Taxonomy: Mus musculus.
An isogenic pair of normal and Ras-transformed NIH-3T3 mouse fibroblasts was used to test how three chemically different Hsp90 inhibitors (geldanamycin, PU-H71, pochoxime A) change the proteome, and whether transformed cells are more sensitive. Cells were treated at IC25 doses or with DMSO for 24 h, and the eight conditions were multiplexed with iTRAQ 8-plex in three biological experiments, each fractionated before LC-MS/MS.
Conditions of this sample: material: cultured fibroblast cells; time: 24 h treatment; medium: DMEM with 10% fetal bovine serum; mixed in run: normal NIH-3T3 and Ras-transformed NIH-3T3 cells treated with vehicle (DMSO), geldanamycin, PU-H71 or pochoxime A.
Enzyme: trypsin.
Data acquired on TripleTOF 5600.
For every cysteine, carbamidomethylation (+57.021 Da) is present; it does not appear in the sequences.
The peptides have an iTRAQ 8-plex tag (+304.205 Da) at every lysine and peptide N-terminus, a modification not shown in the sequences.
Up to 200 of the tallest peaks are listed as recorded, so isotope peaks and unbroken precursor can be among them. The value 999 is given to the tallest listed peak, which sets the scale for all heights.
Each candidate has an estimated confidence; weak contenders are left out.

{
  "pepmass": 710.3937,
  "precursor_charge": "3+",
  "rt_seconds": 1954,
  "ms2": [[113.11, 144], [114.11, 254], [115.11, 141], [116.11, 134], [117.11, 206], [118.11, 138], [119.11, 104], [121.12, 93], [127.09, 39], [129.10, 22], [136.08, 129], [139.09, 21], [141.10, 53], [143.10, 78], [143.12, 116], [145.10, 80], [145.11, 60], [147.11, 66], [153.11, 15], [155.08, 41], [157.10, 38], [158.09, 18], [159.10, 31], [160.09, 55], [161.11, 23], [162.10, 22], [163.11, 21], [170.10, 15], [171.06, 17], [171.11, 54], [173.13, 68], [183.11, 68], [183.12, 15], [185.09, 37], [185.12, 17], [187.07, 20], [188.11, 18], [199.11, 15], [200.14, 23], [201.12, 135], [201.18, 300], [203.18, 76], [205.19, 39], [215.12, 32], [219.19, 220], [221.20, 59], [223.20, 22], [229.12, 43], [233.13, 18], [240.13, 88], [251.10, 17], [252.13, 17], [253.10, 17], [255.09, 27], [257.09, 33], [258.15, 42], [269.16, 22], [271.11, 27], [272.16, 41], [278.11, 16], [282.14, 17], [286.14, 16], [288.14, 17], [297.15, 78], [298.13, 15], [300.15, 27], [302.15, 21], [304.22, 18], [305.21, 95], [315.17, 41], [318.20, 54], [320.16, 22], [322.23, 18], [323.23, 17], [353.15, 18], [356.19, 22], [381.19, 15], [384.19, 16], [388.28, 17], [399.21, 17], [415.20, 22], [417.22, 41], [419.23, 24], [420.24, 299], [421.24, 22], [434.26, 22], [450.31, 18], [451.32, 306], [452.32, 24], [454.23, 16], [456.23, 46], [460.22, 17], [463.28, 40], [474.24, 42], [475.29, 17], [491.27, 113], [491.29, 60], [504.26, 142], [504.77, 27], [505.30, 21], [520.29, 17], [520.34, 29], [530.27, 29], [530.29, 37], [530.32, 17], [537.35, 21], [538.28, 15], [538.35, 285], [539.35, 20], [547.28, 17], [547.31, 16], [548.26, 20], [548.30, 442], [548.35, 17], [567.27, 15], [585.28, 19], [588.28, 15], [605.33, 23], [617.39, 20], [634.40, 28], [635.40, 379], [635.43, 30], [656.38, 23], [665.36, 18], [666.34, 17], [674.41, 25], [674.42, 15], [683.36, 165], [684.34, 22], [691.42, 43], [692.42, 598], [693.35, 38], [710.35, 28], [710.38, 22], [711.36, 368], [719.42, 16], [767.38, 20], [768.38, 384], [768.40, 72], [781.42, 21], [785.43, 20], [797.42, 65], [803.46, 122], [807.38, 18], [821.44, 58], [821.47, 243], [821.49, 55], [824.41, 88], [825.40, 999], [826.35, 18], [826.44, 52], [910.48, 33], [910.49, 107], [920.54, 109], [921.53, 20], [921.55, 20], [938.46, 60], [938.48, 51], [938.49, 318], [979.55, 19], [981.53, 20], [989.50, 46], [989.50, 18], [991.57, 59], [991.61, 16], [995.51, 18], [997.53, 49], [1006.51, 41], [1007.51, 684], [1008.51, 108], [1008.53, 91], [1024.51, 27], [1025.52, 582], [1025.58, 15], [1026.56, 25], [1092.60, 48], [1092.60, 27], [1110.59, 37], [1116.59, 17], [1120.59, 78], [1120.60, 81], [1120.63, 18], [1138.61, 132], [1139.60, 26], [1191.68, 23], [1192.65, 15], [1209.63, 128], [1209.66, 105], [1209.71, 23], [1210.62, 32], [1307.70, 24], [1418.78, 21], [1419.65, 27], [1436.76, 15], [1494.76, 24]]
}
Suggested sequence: DAGYGGISLAVEGPSK
Confidence: confident
Mods: only the fixed ones; Calculated mass: 2128.1626 Da; Matched intensity: 64%; Backbone bonds with an ion: 14 of 15; Protein match: Filamin-B (Flnb, Q80X90); Species: Mus musculus; Residues whose order the peaks leave open: Y4-G5
Fragment ions:
| m/z | ion |
|---|---|
| 825.40 | b6 |
| 1007.51 | b8-H2O |
| 692.42 | y4 |
| 1025.52 | b8 |
| 548.30 | b3 |
| 768.38 | b5 |
| 635.40 | y3 |
| 938.49 | b7 |
| 451.32 | y1 |
| 420.24 | b1 |
| 538.35 | y2 |
| 114.11 | tag reporter |
| 821.47 | y5 |
| 117.11 | tag reporter |
| 113.11 | tag reporter |
| 115.11 | tag reporter |
| 118.11 | tag reporter |
| 201.12 | IS internal |
| 116.11 | tag reporter |
| 1138.61 | b9 |
| 136.08 | imm Y |
| 1209.63 | b10 |
| 803.46 | y5-H2O |
| 143.12 | GI-CO internal |
| 491.27 | b2 |
| 920.54 | y6 |
| 910.49 | a7 |
| 119.11 | tag reporter |
| 305.21 | intact tag |
| 121.12 | tag reporter |
| 240.13 | GIS-H2O internal |
| 1120.59 | b9-H2O |
| 173.13 | IS-CO internal |
| 183.11 | IS-H2O internal |
| 991.57 | y7 |
| 171.11 | GI internal |
| 318.20 | y3^2 |
| 997.53 | a8 |
| 229.12 | VE internal |
| 258.15 | GIS internal |
| 155.08 | GP internal |
| 272.16 | SLA internal |
| 463.28 | a2 |
| 127.09 | GP-CO internal |
| 157.10 | PS-CO internal |
| 693.35 | b4-H2O |
| 185.09 | PS internal |
| 530.29 | b3-H2O |
| 520.34 | y2-H2O |
| 674.41 | y4-H2O |
| 452.32 | y1 13C |
| 1494.76 | b13 |
| 1191.68 | y9 |
| 421.24 | b1 13C |
| 539.35 | y2 13C |
| 617.39 | y3-H2O |
| 921.55 | y6 13C |
| 187.07 | EG internal |
| 807.38 | b6-H2O |
| 520.29 | a3 |
| 278.11 | GYG internal |